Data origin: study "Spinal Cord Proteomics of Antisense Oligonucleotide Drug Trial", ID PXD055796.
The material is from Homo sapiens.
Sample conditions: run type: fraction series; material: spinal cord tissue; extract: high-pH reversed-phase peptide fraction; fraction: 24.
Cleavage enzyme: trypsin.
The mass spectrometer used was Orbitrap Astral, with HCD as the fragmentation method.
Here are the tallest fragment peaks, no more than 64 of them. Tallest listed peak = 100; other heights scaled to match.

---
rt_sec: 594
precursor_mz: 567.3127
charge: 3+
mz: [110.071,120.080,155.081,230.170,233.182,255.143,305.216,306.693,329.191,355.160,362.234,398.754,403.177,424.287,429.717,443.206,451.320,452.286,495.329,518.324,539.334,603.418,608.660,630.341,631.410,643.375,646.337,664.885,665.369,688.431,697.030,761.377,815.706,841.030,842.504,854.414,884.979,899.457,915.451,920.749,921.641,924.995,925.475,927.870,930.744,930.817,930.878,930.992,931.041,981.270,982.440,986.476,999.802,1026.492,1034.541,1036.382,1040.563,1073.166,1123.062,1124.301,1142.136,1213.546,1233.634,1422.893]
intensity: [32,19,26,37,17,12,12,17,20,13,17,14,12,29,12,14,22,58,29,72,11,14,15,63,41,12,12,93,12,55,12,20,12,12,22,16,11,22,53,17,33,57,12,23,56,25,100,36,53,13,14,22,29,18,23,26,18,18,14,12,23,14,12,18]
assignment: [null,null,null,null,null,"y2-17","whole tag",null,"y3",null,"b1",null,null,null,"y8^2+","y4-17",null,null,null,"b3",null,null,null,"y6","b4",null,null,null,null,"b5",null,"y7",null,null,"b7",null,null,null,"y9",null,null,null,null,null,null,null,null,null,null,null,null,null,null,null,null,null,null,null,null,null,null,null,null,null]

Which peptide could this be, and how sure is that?
- (+304.21)-GVGLGPGPMGLMGPR	99%